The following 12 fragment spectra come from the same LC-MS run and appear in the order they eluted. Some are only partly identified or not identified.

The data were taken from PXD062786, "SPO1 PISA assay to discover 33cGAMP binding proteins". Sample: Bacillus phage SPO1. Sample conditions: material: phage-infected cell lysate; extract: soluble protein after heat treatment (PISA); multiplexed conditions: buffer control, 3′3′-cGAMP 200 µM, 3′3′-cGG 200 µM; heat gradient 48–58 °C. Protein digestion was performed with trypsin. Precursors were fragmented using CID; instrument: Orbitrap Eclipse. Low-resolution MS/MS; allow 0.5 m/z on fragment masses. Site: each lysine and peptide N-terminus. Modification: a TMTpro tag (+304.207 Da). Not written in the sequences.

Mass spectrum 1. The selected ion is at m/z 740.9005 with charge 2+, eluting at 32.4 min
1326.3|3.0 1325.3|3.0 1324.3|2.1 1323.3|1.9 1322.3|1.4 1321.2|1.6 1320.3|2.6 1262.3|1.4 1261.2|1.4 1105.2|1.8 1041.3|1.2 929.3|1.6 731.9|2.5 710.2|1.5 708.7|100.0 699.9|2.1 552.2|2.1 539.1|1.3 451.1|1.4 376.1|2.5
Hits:
* AYM[Oxidation]NETK | leaning
Neutral mass: 1479.786 Da
Annotated peaks: b1 = 376.1; y1 = 451.1; y2 = 552.2; precursor-H2O++ = 731.9; b5 = 929.3

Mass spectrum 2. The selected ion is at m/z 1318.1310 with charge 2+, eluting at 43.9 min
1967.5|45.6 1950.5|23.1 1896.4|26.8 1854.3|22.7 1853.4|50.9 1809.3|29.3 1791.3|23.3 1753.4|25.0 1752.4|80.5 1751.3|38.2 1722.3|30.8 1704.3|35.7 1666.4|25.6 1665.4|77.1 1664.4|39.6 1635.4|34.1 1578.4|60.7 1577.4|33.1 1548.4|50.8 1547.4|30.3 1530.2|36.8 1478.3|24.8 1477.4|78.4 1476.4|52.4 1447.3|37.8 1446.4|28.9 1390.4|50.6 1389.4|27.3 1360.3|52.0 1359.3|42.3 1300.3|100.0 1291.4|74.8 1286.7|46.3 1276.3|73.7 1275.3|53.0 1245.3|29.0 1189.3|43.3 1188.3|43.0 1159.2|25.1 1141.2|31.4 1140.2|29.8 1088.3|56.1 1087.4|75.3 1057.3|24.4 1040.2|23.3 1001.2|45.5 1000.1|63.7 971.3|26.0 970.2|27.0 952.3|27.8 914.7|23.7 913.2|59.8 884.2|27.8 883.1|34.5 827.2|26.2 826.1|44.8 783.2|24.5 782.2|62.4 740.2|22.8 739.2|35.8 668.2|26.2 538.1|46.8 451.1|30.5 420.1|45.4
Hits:
* DTFNTSSTSNSTSSSSSNSK via the M+1 peak | tentative
* DTFNTSSTSNSTSSSSSN[Deamidated]SK | doubtful
The 1 Da shift has two readings: isotope or deamidation.
Neutral mass: 2634.247 Da (M+1 peak)
Annotated peaks (first sequence): b1 = 420.1; y1 = 451.1; y2 = 538.1; b3 = 668.2; y4 = 739.2; b4 = 782.2; b4 13C = 783.2; y5 = 826.1; y5 13C = 827.2; b5 = 883.1; y6 = 913.2; b6-H2O = 952.3; b6 = 970.2; y7 = 1000.1; y7 13C = 1001.2; b7-NH3 = 1040.2; b7 = 1057.3; y8 = 1087.4; y8 13C = 1088.3; b8-H2O = 1140.2; y9 = 1188.3; b9 = 1245.3; y10 = 1275.3; b10 = 1359.3; y11 = 1389.4; b11 = 1446.4; y12 = 1476.4; b12 = 1547.4; y13 = 1577.4; y14 = 1664.4; y15 = 1751.3

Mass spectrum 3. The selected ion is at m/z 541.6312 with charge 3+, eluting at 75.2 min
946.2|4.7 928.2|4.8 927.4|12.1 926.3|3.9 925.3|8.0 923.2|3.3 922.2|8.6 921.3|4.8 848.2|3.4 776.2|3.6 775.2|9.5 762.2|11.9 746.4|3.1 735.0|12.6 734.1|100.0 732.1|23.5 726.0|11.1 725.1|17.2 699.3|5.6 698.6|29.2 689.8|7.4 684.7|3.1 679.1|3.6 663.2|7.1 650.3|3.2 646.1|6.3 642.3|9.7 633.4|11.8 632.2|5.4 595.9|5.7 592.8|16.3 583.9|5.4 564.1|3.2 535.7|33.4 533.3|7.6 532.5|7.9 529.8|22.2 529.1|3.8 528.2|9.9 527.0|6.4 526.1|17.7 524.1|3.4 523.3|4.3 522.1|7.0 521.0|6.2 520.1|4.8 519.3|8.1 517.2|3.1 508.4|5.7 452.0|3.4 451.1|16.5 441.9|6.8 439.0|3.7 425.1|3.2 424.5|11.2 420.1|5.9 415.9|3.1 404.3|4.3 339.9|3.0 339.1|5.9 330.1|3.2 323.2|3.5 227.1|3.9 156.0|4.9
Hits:
* VELENGHTVLAH | confident
Modified residues: only the fixed ones
Calculated monoisotopic mass: 1621.8749 Da
Error: -1.9 ppm
Cleavages seen: 6 of 11
Neutral mass: 1621.872 Da
Annotated peaks: y6++ = 339.1; y8++ = 424.5; y4 = 439.0; y5-H2O = 522.1; precursor-H2O+++ = 535.7; b8++ = 592.8; b9-H2O++ = 633.4; b9++ = 642.3; b3 = 646.1; b10++ = 698.6; y7 or b11++ = 734.1; b4 = 775.2; b4 13C = 776.2; y8 = 848.2; b6 = 946.2

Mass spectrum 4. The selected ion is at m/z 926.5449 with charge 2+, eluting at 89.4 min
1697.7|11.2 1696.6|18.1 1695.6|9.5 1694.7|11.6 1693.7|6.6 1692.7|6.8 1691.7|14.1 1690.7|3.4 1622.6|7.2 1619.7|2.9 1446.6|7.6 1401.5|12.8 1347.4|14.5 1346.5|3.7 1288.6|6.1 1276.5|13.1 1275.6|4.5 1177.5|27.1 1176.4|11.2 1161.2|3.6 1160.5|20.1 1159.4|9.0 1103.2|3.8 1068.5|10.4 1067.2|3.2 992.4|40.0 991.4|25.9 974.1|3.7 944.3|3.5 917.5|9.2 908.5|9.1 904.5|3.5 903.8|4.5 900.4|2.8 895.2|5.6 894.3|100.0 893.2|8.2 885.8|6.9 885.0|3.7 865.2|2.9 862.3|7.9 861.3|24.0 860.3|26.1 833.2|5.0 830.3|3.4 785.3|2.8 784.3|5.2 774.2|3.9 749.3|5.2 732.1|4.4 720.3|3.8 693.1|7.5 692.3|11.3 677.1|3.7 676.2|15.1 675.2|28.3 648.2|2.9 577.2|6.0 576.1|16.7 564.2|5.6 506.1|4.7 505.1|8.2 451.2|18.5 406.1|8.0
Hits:
* TVAVGQPSDQ[Deamidated]LK | tentative
* TVAVGQPSDQLK via the M+1 peak | tentative
The 1 Da shift has two readings: isotope or deamidation.
Neutral mass: 1851.075 Da
Annotated peaks (first sequence): b1 = 406.1; y1 = 451.2; b2 = 505.1; y2 = 564.2; b3 = 576.1; b3 13C = 577.2; b4 = 675.2; b4 13C = 676.2; b5 = 732.1; b6 = 860.3; precursor-H2O++ = 917.5; y6 = 992.4; b9 = 1159.4; y8-NH3 = 1160.5; y8 = 1177.5; y9 = 1276.5; b10 = 1288.6; y10 = 1347.4; b11 = 1401.5; y11 = 1446.6

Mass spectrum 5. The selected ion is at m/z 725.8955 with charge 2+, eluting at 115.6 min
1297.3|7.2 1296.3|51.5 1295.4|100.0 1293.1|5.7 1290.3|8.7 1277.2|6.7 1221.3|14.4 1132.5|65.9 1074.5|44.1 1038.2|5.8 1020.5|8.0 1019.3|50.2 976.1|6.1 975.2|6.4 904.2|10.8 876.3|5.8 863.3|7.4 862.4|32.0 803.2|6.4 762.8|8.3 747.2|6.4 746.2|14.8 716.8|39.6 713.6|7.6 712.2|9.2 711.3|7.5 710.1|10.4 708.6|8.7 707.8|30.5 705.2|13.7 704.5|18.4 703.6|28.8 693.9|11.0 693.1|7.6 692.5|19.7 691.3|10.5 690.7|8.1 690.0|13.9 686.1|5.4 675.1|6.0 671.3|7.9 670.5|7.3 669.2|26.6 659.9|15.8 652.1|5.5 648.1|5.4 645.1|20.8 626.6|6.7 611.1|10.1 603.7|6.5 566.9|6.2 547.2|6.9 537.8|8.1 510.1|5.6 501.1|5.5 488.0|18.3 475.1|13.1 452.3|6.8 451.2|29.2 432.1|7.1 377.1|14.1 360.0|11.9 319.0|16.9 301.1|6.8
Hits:
* GLGLTGTDLYH | confident
Modified residues: only the fixed ones
Calculated monoisotopic mass: 1449.7788 Da
Error: -1.6 ppm
Cleavages seen: 8 of 10
From protein: Gene 40 protein (40, O48396)
Neutral mass: 1449.776 Da
Annotated peaks: y2 = 319.0; y3 = 432.1; y8-H2O++ = 451.2; b2 = 475.1; y4 = 547.2; b4 = 645.1; y5 = 648.1; y6 = 705.2; precursor-H2O++ = 716.8; b5 = 746.2; b5 13C = 747.2; b6 = 803.2; a7 = 876.3; b7 = 904.2; b8 = 1019.3; b9 = 1132.5; b10 = 1295.4; b10 13C = 1296.3

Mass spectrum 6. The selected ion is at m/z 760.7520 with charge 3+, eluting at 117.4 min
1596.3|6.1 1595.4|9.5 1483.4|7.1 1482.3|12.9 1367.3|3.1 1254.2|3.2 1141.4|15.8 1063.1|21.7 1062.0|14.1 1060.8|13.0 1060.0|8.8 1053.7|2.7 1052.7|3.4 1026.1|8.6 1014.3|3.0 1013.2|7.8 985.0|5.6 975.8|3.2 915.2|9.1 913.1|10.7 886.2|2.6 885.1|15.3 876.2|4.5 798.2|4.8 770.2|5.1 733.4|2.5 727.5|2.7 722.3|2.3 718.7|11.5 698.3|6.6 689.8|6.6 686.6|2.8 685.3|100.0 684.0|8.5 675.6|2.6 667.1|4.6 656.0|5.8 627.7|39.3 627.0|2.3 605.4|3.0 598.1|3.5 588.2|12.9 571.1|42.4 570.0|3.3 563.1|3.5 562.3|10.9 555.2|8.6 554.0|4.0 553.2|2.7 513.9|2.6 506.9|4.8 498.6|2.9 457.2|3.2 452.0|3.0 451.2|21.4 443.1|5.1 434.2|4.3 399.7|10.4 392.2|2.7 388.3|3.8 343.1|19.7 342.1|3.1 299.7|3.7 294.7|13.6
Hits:
* SYTNDQQILDLPHK | confident
Modified residues: only the fixed ones
Calculated monoisotopic mass: 2279.2407 Da
Error: -2.9 ppm
Cleavages seen: 13 of 13
Neutral mass: 2279.234 Da
Annotated peaks: y2++ = 294.7; y3++ = 343.1; b1 = 392.2; y4++ = 399.7; y1 = 451.2; y1 13C = 452.0; y5++ = 457.2; b2 = 555.2; b7-H2O++ = 562.3; b7++ = 571.1; y2 = 588.2; b8++ = 627.7; b3 = 656.0; b9++ = 684.0; y3 = 685.3; y9++ = 698.3; b4 = 770.2; b5 = 885.1; b5 13C = 886.2; y5 = 913.1; b13++ = 915.2; b6 = 1013.2; b6 13C = 1014.3; b7 = 1141.4; b8 = 1254.2; b10 = 1482.3; b10 13C = 1483.4; b11 = 1595.4; b11 13C = 1596.3

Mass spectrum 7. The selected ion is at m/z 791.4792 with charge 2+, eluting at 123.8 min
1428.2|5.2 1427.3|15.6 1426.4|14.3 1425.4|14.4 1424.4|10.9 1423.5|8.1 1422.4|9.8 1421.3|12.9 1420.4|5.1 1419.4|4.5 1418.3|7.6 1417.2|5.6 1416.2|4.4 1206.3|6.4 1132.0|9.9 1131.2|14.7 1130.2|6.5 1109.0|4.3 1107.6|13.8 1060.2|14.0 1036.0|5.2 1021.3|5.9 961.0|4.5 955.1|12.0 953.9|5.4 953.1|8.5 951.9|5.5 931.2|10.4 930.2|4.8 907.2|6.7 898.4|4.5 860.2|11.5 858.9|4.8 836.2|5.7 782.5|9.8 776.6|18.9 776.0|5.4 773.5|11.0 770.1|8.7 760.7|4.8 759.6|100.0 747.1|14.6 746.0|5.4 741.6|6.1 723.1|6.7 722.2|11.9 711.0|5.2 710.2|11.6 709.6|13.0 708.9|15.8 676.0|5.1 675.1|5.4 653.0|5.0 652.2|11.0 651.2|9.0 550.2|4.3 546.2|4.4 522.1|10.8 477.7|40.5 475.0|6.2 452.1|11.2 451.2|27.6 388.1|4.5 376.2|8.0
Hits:
* AVAEALAEAK via the M+1 peak | fairly confident
Modified residues: only the fixed ones
Calculated monoisotopic mass: 1579.9431 Da
Cleavages seen: 8 of 9
Neutral mass: 1580.944 Da (M+1 peak)
Annotated peaks: b1 = 376.2; y1 = 451.2; y1 13C = 452.1; b2 = 475.0; y2 = 522.1; b3 = 546.2; y3 = 651.2; b4 = 675.1; y4 = 722.2; y4 13C = 723.1

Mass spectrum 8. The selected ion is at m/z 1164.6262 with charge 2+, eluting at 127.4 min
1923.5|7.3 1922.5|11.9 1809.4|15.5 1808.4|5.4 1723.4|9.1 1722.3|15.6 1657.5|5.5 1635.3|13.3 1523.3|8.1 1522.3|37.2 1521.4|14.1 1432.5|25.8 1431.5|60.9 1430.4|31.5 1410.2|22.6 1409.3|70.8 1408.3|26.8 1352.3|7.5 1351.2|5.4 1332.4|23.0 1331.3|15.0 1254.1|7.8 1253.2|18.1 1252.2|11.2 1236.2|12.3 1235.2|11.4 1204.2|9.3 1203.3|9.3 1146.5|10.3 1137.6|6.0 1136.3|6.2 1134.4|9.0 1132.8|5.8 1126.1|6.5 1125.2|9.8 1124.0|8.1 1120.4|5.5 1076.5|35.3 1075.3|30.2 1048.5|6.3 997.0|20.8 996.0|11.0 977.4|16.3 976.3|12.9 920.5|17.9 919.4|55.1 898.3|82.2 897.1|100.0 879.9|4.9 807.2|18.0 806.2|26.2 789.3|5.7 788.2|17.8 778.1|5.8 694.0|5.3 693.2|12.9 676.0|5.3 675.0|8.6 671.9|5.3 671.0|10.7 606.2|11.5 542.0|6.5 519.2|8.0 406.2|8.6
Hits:
* TLSSIIGVQQVPEEETHR via the M+1 peak | fairly confident
Modified residues: only the fixed ones
Calculated monoisotopic mass: 2326.2453 Da
Cleavages seen: 13 of 17
Neutral mass: 2327.238 Da (M+1 peak)
Annotated peaks: b1 = 406.2; b2 = 519.2; y4 = 542.0; b3 = 606.2; y5 = 671.0; y5 13C = 671.9; b4-H2O = 675.0; b4 = 693.2; b4 13C = 694.0; a5 = 778.1; b5-H2O = 788.2; b5-H2O 13C = 789.3; b5 = 806.2; y7-NH3 = 879.9; y7 = 897.1; b6 = 919.4; b6 13C = 920.5; b7 = 976.3; y8 = 996.0; b8 = 1075.3; y9 = 1124.0; b9 = 1203.3; y10-NH3 = 1235.2; y10 = 1252.2; b10 = 1331.3; y11 = 1351.2; y12 = 1408.3; b11 = 1430.4; y13 = 1521.4

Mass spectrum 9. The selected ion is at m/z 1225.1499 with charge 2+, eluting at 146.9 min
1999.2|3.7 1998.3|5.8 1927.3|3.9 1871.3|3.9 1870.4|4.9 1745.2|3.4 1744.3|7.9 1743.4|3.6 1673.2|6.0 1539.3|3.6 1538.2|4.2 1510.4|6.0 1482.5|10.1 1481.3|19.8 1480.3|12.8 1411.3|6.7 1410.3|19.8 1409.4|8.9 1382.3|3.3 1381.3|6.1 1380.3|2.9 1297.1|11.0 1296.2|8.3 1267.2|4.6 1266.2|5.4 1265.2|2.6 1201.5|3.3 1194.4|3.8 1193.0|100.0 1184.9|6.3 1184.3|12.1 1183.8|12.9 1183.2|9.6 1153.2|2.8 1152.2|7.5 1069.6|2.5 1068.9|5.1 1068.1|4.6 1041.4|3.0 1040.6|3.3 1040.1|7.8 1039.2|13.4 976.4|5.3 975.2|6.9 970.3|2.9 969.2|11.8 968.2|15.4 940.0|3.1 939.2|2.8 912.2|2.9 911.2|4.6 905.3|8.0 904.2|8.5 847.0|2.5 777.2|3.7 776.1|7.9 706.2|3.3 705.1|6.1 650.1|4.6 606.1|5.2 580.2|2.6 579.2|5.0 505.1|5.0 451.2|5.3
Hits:
* AETVAYEDLLAGGGM[Oxidation]AGAK via the M+1 peak | confident
Modified residues: oxidation on M15
Calculated monoisotopic mass: 2447.2863 Da
Cleavages seen: 12 of 18
Neutral mass: 2448.285 Da (M+1 peak)
Annotated peaks: y1 = 451.2; y3 = 579.2; b3 = 606.1; y4 = 650.1; b4 = 705.1; b4 13C = 706.2; b5 = 776.1; b5 13C = 777.2; b6 = 939.2; y8 = 968.2; y8 13C = 969.2; y9 = 1039.2; y9 13C = 1040.1; b7 = 1068.1; y10 = 1152.2; y10 13C = 1153.2; b8 = 1183.2; b9 = 1296.2; y12 = 1380.3; b10 = 1409.4

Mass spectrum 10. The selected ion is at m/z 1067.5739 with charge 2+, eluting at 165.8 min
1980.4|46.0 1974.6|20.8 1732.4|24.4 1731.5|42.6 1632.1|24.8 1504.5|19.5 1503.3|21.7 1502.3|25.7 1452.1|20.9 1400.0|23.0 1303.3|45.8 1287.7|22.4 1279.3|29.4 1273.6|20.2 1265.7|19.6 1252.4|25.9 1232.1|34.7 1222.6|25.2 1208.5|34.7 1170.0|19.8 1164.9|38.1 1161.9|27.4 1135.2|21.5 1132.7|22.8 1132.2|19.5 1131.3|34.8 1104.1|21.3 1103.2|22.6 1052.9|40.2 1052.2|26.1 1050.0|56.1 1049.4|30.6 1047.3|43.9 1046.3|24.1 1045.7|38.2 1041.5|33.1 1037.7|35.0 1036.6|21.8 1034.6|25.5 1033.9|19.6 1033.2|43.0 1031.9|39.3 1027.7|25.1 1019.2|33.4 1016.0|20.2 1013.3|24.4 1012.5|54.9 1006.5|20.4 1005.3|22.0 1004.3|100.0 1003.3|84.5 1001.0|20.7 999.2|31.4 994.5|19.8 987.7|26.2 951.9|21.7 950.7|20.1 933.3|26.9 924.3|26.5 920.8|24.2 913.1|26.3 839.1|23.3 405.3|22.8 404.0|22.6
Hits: not identified
Neutral mass: 2133.133 Da

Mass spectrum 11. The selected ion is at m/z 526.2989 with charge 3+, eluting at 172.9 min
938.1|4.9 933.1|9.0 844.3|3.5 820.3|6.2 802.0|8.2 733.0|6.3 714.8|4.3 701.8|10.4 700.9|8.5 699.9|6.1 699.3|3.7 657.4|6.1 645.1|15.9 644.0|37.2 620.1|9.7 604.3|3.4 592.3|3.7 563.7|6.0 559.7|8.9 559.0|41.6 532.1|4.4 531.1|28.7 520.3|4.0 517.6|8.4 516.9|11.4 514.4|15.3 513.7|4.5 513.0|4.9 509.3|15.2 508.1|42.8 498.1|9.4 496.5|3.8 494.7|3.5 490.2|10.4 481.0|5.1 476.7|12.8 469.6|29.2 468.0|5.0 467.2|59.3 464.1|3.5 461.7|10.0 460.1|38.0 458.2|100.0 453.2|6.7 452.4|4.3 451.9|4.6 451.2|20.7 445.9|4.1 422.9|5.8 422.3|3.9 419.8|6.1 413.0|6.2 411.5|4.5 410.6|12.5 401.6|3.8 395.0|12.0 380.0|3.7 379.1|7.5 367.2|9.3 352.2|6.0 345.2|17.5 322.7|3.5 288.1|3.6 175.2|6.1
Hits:
* DEALSLIAN[Deamidated]GLR | confident
Modified residues: deamidation on N9
Calculated monoisotopic mass: 1575.8793 Da
Error: -2.8 ppm
Cleavages seen: 9 of 11
Neutral mass: 1575.875 Da
Annotated peaks: y2 = 288.1; y6++ = 322.7; y3 = 345.2; b4++ = 367.2; y7++ = 379.1; b6-H2O++ = 458.2; y4 = 460.1; b6++ = 467.2; y5 = 531.1; y5 13C = 532.1; b8++ = 559.0; b3 = 620.1; y6 = 644.0; b11++ = 701.8; b5 = 820.3; y8 = 844.3

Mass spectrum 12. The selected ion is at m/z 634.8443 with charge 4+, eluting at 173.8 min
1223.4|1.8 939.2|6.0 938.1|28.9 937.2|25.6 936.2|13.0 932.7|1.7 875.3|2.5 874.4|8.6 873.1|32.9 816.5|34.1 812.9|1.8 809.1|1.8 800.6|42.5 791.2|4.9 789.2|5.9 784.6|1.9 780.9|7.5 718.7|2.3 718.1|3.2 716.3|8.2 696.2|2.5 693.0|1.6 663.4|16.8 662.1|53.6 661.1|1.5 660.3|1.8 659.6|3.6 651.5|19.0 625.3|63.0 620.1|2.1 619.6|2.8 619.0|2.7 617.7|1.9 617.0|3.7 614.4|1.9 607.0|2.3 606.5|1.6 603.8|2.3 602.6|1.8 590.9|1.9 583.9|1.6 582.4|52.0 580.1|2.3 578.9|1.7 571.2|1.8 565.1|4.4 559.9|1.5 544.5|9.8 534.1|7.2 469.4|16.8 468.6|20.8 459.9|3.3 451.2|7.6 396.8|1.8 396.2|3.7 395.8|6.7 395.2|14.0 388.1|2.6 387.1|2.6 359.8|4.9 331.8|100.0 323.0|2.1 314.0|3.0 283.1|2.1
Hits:
* VDAQAM[Oxidation]PGDLIEALEPNK via the M+1 peak | fairly confident
Modified residues: oxidation on M6
Calculated monoisotopic mass: 2534.3547 Da
Cleavages seen: 11 of 17
From protein: Putative gene 39 protein (39, O48395)
Neutral mass: 2535.348 Da (M+1 peak)
Annotated peaks: y2++ = 283.1; y3++ = 331.8; b5++ = 395.2; y1 = 451.2; b6++ = 468.6; y2 = 565.1; b10++ = 659.6; y3 = 662.1; b11++ = 716.3; b4 = 718.1; b12++ = 780.9; b5 = 789.2; y4 = 791.2; y12++ = 800.6; b13++ = 816.5; b14++ = 873.1; y13++ = 874.4; b6 = 936.2; b15++ = 937.2